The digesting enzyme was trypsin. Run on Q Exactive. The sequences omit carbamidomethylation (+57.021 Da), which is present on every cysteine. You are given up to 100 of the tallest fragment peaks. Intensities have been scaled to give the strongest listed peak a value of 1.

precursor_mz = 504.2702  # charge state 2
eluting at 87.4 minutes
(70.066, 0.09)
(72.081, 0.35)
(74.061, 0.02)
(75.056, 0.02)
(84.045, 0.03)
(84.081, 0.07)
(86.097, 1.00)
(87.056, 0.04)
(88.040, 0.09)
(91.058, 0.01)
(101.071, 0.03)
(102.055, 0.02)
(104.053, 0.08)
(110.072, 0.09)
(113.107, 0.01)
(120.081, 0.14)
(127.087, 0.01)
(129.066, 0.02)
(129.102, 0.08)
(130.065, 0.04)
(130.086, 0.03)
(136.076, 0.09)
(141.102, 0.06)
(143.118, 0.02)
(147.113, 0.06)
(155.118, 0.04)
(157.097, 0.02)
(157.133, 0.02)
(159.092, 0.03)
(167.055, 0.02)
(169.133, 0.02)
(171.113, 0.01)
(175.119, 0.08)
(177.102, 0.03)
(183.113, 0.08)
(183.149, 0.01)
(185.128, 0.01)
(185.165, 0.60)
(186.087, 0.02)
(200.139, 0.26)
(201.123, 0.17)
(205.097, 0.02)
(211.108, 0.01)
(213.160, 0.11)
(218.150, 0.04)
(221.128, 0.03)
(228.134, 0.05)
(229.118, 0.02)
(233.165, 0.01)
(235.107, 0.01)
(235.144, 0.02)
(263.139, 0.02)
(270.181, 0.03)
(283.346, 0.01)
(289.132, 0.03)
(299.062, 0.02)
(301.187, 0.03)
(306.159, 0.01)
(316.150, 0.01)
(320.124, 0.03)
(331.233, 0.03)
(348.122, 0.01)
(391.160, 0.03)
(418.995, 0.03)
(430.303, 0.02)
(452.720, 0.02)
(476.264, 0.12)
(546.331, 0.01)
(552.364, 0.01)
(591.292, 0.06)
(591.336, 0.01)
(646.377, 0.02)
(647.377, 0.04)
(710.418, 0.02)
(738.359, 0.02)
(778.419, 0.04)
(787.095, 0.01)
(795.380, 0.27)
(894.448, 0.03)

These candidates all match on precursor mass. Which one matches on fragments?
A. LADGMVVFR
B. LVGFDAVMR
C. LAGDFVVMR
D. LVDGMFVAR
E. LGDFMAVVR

Best fit: B

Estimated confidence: 99%
Peak annotations: {"175.119": "y1", "306.159": "y2", "476.264": "y4", "591.292": "y5", "738.359": "y6", "795.380": "y7", "894.448": "y8", "213.160": "b2", "270.181": "b3", "289.132": "y2-NH3", "185.165": "a2", "129.102": "internal VG-CO", "143.118": "internal AV-CO", "157.097": "internal VG", "171.113": "internal AV", "177.102": "internal GF-CO", "205.097": "internal GF", "320.124": "internal GFD", "391.160": "internal GFDA", "72.081": "V immonium", "86.097": "L/I immonium", "88.040": "D immonium", "104.053": "M immonium", "120.081": "F immonium"}